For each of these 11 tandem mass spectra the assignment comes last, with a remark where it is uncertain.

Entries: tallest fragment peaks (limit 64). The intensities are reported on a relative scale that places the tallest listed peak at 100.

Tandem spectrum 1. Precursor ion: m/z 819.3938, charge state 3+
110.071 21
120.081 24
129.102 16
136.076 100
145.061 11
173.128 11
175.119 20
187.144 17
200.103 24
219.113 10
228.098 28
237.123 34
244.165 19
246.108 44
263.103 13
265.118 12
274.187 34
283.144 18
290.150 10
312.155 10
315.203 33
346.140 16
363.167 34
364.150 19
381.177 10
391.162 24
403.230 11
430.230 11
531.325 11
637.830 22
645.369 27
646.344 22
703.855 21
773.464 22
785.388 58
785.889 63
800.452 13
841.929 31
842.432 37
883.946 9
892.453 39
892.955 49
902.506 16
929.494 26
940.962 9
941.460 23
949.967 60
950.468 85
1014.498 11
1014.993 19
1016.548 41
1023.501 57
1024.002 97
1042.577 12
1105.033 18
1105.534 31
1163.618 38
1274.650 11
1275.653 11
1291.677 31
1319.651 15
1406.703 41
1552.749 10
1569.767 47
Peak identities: 175.12 is y1+; 274.19 is y2+; 403.23 is y3+; 531.33 is y4+; 645.37 is y5+; 773.46 is y6+; 902.51 is y7+; 1016.55 is y8+; 1163.62 is y9+; 1291.68 is y10+; 646.34 is y10++; 1406.70 is y11+; 703.86 is y11++; 1569.77 is y12+; 785.39 is y12++; 841.93 is y13++; 892.45 is y14++; 949.97 is y15++; 1023.50 is y16++; 1105.03 is y17++; 145.06 is b2+; 246.11 is b3+; 1274.65 is y10-NH3+; 637.83 is y10-NH3++; 1552.75 is y12-NH3+; 883.95 is y14-NH3++; 940.96 is y15-H2O++; 941.46 is y15-NH3++; 1014.50 is y16-H2O++; 1014.99 is y16-NH3++; 228.10 is b3-H2O+; 391.16 is b4-H2O+; 237.12 is internal TY-CO; 263.10 is internal FD; 265.12 is internal TY; 346.14 is internal FDT-H2O; 364.15 is internal FDT; 120.08 is immonium F; 136.08 is immonium Y; 785.89 is y12++ iso1; 842.43 is y13++ iso1; 892.96 is y14++ iso1; 950.47 is y15++ iso1; 1024.00 is y16++ iso1; 1105.53 is y17++ iso1; 1275.65 is y10-NH3+ iso1
Peptide matches:
#1 SGTYFDTIYN(deam)QFNEKNKEVR at M+2 (prob. 99%)
Chemical formula: C109H160N28O37
Bond coverage: 18 of 19
Observed mass: 2455.160 Da (M+2 peak)
Residues the ladder does not order: S1-G2

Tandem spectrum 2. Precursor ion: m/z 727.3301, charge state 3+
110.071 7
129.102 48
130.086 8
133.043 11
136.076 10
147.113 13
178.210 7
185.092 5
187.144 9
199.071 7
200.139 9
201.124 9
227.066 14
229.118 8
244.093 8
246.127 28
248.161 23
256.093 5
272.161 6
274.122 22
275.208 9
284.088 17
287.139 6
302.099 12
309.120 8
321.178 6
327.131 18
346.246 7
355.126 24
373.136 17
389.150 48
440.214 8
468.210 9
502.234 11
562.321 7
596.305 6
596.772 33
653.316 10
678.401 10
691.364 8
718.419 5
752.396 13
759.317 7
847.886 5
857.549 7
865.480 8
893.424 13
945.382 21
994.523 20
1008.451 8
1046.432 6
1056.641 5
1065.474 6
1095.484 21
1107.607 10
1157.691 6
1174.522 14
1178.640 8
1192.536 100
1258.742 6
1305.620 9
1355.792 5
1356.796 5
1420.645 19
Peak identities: 147.11 is y1+; 248.16 is y2+; 562.32 is y5+; 691.36 is y6+; 893.42 is y8+; 1008.45 is y9+; 1095.48 is y10+; 1192.54 is y11+; 596.77 is y11++; 1305.62 is y12+; 653.32 is y12++; 1420.65 is y13+; 302.10 is b3+; 373.14 is b4+; 129.10 is y1-H2O+; 130.09 is y1-NH3+; 1174.52 is y11-H2O+; 227.07 is b2-H2O+; 284.09 is b3-H2O+; 355.13 is b4-H2O+; 468.21 is b5-H2O+; 185.09 is internal PS; 200.14 is internal KA; 201.12 is internal ID-CO; 229.12 is internal ID; 244.09 is internal DGA; 246.13 is internal IC(cam)-CO; 274.12 is internal IC(cam); 389.15 is internal C(cam)ID; 502.23 is internal IC(cam)ID; 133.04 is immonium C(cam)
Peptide matches:
#1 EDGAIC(cam)IDLPSDSDEKADTK at M+1 (prob. 99%)
Chemical formula: C88H143N23O39S
Bond coverage: 12 of 19
Observed mass: 2178.968 Da (M+1 peak)
Residues the ladder does not order: E1-G3, I5-I7, S13-D14, K16-D18

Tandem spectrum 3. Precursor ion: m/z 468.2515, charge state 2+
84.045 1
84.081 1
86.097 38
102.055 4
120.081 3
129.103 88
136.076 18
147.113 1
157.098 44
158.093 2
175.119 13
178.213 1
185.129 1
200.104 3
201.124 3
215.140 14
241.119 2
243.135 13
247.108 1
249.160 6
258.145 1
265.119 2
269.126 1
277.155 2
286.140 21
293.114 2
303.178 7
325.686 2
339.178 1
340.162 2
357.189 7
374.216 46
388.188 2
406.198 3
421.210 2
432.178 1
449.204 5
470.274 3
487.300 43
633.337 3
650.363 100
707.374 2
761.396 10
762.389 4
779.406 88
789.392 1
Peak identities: 175.12 is y1+; 303.18 is y2+; 374.22 is y3+; 487.30 is y4+; 650.36 is y5+; 325.69 is y5++; 779.41 is y6+; 158.09 is y1-NH3+; 357.19 is y3-NH3+; 470.27 is y4-NH3+; 633.34 is y5-NH3+; 761.40 is y6-H2O+; 185.13 is internal IA; 200.10 is internal AQ; 249.16 is internal YI-CO; 265.12 is internal EY-CO; 277.16 is internal YI; 293.11 is internal EY; 388.19 is internal EYI-H2O; 406.20 is internal EYI; 84.05 is immonium E-H2O; 86.10 is immonium L/I; 102.06 is immonium E; 136.08 is immonium Y; 762.39 is y6-H2O+ iso1
Peptide matches:
#1 (ac)-IEYIAQR at M+1 (prob. 90%)
Chemical formula: C42H67N11O13
Bond coverage: 6 of 6
Observed mass: 934.488 Da (M+1 peak)
Residues the ladder does not order: none

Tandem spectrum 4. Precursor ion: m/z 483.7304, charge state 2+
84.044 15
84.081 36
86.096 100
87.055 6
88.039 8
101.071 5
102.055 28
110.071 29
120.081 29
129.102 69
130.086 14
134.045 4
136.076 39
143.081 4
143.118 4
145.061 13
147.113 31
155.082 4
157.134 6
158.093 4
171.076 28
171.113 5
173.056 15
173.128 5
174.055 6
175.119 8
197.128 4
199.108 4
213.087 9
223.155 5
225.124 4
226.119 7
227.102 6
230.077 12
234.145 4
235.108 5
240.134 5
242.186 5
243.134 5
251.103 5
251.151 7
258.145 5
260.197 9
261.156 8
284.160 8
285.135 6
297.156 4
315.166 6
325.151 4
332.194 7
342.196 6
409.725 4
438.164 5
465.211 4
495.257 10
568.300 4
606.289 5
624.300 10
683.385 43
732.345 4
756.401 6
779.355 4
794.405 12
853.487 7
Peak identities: 147.11 is y1+; 261.16 is y2+; 332.19 is y3+; 495.26 is y4+; 624.30 is y5+; 794.41 is y7+; 129.10 is y1-H2O+; 130.09 is y1-NH3+; 315.17 is y3-NH3+; 606.29 is y5-H2O+; 84.04 is immonium E-H2O; 84.08 is immonium K-NH3; 86.10 is immonium L/I; 87.06 is immonium N; 102.06 is immonium E; 136.08 is immonium Y
Peptide matches:
#1 (ac)-EGLEYANK at M+1 (prob. 90%)
Chemical formula: C42H64N10O16
Bond coverage: 6 of 7
Observed mass: 965.446 Da (M+1 peak)
Residues the ladder does not order: G2-L3

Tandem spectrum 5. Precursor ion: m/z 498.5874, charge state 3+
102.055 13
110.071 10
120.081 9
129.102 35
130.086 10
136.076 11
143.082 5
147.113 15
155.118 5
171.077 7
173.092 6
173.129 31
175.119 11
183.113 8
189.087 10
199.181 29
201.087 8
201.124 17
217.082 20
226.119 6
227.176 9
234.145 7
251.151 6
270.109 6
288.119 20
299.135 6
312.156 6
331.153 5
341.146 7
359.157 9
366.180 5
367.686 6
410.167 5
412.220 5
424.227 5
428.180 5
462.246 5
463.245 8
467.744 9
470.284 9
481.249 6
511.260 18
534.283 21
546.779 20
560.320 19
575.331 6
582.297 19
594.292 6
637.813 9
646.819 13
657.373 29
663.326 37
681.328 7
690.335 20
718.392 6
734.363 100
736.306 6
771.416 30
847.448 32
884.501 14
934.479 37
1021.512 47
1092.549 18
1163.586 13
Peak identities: 175.12 is y1+; 463.25 is y3+; 534.28 is y4+; 663.33 is y5+; 734.36 is y6+; 367.69 is y6++; 847.45 is y7+; 424.23 is y7++; 934.48 is y8+; 467.74 is y8++; 1021.51 is y9+; 511.26 is y9++; 1092.55 is y10+; 546.78 is y10++; 1163.59 is y11+; 582.30 is y11++; 646.82 is y12++; 690.34 is y13++; 201.12 is b2+; 637.81 is y12-H2O++; 681.33 is y13-H2O++; 183.11 is b2-H2O+; 312.16 is b3-H2O+; 173.13 is a2+; 143.08 is internal AA; 173.09 is internal EA-CO; 189.09 is internal SE-CO; 201.09 is internal EA; 217.08 is internal SE; 270.11 is internal SEA-H2O; 288.12 is internal SEA; 359.16 is internal SEAA; 102.06 is immonium E
Peptide matches:
#1 LSEAASSIAEAC(cam)KR at M+1 (prob. 99%)
Chemical formula: C60H105N19O23S
Bond coverage: 12 of 13
Observed mass: 1492.740 Da (M+1 peak)
Residues the ladder does not order: C12-K13

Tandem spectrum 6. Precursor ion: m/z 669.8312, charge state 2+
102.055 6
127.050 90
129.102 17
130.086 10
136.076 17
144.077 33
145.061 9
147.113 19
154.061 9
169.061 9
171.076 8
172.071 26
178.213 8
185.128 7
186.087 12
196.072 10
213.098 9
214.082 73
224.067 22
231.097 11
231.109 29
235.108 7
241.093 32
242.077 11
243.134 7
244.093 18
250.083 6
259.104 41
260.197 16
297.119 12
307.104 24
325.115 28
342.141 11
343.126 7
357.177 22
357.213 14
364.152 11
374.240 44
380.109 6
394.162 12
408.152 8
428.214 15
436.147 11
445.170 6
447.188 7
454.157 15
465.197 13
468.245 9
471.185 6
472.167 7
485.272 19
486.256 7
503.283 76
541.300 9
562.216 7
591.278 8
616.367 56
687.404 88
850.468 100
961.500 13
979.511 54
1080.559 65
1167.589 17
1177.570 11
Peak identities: -
Peptide matches: unassigned
Observed mass: 1337.648 Da

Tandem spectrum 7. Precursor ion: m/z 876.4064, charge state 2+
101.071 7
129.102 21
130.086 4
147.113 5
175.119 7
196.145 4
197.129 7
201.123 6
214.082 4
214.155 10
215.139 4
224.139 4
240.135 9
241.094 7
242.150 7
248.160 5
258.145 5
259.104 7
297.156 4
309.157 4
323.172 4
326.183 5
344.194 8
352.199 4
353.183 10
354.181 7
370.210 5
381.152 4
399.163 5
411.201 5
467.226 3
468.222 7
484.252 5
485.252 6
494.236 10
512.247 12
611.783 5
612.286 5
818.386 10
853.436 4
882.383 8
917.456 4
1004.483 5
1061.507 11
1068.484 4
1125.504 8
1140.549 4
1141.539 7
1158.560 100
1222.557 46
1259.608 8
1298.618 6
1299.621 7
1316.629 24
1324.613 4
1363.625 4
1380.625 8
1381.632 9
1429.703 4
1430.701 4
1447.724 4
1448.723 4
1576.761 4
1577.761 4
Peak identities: 175.12 is y1+; 485.25 is y3+; 882.38 is y6+; 1068.48 is y8+; 1125.50 is y9+; 1222.56 is y10+; 611.78 is y10++; 1380.63 is y12+; 259.10 is b4+; 468.22 is y3-NH3+; 818.39 is y6-CH4SO+; 917.46 is y7-CH4SO+; 1004.48 is y8-CH4SO+; 1061.51 is y9-CH4SO+; 1158.56 is y10-CH4SO+; 1259.61 is y11-CH4SO+; 1316.63 is y12-CH4SO+; 1429.70 is y13-CH4SO+; 241.09 is b4-H2O+; 354.18 is b5-H2O+; 411.20 is b6-H2O+; 512.25 is b7-H2O+; 240.14 is internal GSL-H2O; 258.15 is internal GSL; 612.29 is y10++ iso1; 1381.63 is y12+ iso1; 1430.70 is y13-CH4SO+ iso1
Peptide matches:
#1 GGGSLGTPGSVSYM(ox)FYR (prob. 99%)
Chemical formula: C77H114N20O25S
Bond coverage: 8 of 16
Observed mass: 1750.798 Da
Residues the ladder does not order: G1-S4, G6-T7, S10-V11, S12-M14, F15-Y16

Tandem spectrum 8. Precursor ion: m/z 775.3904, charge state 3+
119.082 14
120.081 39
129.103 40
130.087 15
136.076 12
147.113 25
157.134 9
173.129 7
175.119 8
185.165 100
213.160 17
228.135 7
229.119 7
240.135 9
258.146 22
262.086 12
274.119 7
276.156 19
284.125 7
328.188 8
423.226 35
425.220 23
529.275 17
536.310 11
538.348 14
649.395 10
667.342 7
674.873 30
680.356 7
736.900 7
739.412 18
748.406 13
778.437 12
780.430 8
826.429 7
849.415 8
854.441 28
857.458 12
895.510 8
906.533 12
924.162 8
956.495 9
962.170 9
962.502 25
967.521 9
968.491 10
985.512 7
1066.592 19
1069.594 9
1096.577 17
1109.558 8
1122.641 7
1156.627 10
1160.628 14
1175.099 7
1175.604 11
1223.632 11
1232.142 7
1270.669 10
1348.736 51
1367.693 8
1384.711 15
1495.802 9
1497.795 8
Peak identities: -
Peptide matches: not identified
Observed mass: 2323.149 Da

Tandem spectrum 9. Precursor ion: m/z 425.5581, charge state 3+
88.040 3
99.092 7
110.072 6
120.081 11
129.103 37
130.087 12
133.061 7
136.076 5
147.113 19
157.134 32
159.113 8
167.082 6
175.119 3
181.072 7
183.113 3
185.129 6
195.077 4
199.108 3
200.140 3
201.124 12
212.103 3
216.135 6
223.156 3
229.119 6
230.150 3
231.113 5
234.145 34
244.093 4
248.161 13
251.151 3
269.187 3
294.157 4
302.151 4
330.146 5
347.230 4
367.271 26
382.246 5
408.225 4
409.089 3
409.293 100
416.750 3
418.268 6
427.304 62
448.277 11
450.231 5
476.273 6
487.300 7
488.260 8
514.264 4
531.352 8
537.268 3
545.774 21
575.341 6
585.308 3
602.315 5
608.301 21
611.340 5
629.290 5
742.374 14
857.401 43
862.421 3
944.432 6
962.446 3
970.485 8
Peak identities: 147.11 is y1+; 234.15 is y2+; 862.42 is y7+; 488.26 is y8++; 545.77 is y9++; 602.32 is y10++; 185.13 is b2+; 129.10 is y1-H2O+; 130.09 is y1-NH3+; 216.14 is y2-H2O+; 157.13 is a2+; 514.26 is internal LDRE; 88.04 is immonium D
Peptide matches:
#1 ALDLDRELN(deam)SK (prob. 99%)
Chemical formula: C53H91N15O21
Bond coverage: 6 of 10
Observed mass: 1273.652 Da
Residues the ladder does not order: D5-N9

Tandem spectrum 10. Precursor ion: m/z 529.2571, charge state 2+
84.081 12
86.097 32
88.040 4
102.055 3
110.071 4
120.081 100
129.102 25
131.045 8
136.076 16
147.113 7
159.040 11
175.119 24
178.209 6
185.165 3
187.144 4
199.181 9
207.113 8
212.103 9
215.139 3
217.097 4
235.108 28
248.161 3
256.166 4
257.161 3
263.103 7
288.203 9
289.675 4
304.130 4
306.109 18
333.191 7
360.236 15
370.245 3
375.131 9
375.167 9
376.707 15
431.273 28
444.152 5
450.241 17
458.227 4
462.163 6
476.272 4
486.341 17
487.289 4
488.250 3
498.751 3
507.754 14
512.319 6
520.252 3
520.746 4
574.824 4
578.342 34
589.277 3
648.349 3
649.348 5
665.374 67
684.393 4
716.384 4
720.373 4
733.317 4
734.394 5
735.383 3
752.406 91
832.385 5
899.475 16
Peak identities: 175.12 is y1+; 360.24 is y3+; 431.27 is y4+; 578.34 is y5+; 289.68 is y5++; 665.37 is y6+; 333.19 is y6++; 752.41 is y7+; 376.71 is y7++; 899.48 is y8+; 450.24 is y8++; 648.35 is y6-NH3+; 734.39 is y7-H2O+; 735.38 is y7-NH3+; 207.11 is internal FS-CO; 217.10 is internal FS-H2O; 235.11 is internal FS; 257.16 is internal AGK; 84.08 is immonium K-NH3; 88.04 is immonium D; 120.08 is immonium F; 649.35 is y6-NH3+ iso1
Peptide matches:
#1 (ac)-DFSSFAGKR at M+1 (prob. 90%)
Chemical formula: C47H69N13O15
Bond coverage: 7 of 8
Observed mass: 1056.500 Da (M+1 peak)
Residues the ladder does not order: G7-K8

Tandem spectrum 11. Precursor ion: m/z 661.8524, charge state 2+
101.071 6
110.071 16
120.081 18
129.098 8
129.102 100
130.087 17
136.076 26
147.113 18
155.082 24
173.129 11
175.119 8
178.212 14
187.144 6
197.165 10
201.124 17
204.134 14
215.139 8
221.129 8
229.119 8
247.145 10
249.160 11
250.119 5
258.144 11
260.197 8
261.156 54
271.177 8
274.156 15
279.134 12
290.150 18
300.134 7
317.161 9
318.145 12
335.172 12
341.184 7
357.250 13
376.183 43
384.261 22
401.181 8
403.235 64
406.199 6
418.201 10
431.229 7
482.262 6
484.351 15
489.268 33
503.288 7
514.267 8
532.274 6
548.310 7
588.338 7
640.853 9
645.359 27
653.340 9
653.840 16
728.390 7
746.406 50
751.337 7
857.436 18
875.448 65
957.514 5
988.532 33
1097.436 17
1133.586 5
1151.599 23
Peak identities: -
Peptide matches: no confident match
Observed mass: 1321.690 Da

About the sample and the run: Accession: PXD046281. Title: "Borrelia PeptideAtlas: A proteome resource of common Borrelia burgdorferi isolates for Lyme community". The sample analysed here came from Borreliella burgdorferi. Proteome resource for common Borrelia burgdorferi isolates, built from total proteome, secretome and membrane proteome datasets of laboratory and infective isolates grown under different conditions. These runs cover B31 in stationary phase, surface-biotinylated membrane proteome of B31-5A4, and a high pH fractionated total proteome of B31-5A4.